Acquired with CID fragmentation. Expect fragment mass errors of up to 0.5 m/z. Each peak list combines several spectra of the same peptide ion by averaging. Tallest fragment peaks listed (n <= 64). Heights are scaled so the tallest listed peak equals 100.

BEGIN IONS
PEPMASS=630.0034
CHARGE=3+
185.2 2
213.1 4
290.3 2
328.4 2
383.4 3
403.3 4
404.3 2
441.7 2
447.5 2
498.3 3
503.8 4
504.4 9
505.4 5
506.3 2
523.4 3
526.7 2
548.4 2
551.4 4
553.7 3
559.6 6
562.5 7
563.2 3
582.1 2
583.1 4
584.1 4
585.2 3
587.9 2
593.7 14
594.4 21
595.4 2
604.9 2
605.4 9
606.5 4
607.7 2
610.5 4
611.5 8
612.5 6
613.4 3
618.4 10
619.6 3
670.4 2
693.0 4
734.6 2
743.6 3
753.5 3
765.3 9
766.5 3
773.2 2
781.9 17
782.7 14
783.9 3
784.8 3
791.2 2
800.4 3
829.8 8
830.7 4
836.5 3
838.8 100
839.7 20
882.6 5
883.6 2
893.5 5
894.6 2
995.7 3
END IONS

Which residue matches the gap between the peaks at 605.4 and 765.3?
The distance between the peaks is 159.9, which fits the residue mass of cysteine (C) with carbamidomethylation, 160.0.

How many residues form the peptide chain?
Peptide length = 17 residues.

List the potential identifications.
VIIGDRVEIGAC(+57.02)TTIDR (0.99)

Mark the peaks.
290.3 = y2 | 403.3 = y3 | 447.5 = y8^2+ | 503.8 = y9^2+ | 504.4 = y4 | 562.5 = b11^2+ | 605.4 = y5 | 606.5 = y5 isotope | 693.0 = b13^2+ | 743.6 = b14^2+ | 765.3 = y6 | 781.9 = y14^2+ | 829.8 = y15-H2O^2+ or y15-NH3^2+ | 836.5 = y7 | 838.8 = y15^2+ | 882.6 = b8 | 883.6 = b8 isotope | 893.5 = y8 | 894.6 = y8 isotope | 995.7 = b9